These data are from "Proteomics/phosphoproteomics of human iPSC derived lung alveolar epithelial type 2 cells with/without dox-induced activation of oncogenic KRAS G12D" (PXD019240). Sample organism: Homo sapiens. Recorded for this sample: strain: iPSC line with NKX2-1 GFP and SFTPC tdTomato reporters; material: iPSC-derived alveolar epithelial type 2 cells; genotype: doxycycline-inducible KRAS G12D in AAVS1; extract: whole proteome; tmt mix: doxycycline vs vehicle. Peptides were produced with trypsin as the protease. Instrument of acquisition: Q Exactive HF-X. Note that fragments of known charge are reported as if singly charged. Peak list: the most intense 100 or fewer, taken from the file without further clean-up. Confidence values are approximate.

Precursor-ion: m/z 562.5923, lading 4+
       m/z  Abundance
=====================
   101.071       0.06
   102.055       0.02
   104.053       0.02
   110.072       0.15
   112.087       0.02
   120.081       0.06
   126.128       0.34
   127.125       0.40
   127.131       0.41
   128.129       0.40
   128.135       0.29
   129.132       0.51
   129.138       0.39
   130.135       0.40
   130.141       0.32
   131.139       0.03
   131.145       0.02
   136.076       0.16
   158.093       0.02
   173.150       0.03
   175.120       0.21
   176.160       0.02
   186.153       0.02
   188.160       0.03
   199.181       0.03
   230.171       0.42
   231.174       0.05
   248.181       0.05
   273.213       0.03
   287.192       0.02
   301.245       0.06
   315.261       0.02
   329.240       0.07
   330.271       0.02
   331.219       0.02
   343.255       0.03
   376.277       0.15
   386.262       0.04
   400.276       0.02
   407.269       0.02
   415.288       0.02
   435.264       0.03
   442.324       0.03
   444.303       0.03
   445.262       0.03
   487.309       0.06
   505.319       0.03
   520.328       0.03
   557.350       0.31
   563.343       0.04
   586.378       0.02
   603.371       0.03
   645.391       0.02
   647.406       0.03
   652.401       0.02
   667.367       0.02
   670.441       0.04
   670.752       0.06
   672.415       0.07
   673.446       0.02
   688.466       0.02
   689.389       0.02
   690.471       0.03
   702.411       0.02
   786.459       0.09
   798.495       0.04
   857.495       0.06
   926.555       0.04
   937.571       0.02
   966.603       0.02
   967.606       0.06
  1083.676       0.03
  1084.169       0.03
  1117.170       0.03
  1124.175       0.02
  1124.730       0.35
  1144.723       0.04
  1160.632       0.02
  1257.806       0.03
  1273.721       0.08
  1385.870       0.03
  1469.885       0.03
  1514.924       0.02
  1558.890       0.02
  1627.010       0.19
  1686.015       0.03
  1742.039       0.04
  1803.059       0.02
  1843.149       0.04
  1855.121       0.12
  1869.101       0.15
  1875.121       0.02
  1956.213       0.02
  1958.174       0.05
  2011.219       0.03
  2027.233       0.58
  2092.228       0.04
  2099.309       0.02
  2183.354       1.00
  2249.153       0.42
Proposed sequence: [TMT6plex]-VLDLQQIK[TMT6plex]GM[Oxidation]K[TMT6plex]DR
Confidence: 90%
Alternatives: none found
Elemental formula: C90[13C]12H178N23[15N]3O27S
Calculated mass: 2246.3389 Da
Mass error: +0.5 ppm
Matched intensity: 53%
Bond coverage: 8 of 12
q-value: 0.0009
Organism: Homo sapiens
Stretches of unproven order: I7-M10, K11-D12
Matched peaks: {"101.071": "immonium Q", "104.053": "immonium M", "112.087": "immonium R-NH3", "126.128": "reporter", "127.125": "reporter", "127.131": "reporter", "128.129": "reporter", "128.135": "reporter", "129.132": "reporter", "129.138": "reporter", "130.135": "reporter", "130.141": "reporter", "131.139": "reporter", "131.145": "reporter", "158.093": "y1-NH3", "175.120": "y1", "230.171": "tag ion", "231.174": "tag ion 13C", "301.245": "a1", "329.240": "b1", "442.324": "b2", "557.350": "b3", "647.406": "y3", "652.401": "y7-H2O++", "670.441": "b4", "798.495": "b5", "926.555": "b6", "1124.175": "prec++", "1144.723": "y6-CH4SO", "1257.806": "y7-CH4SO", "1385.870": "y8-CH4SO", "1627.010": "y10-CH4SO", "1742.039": "y11-CH4SO", "1855.121": "y12-CH4SO"}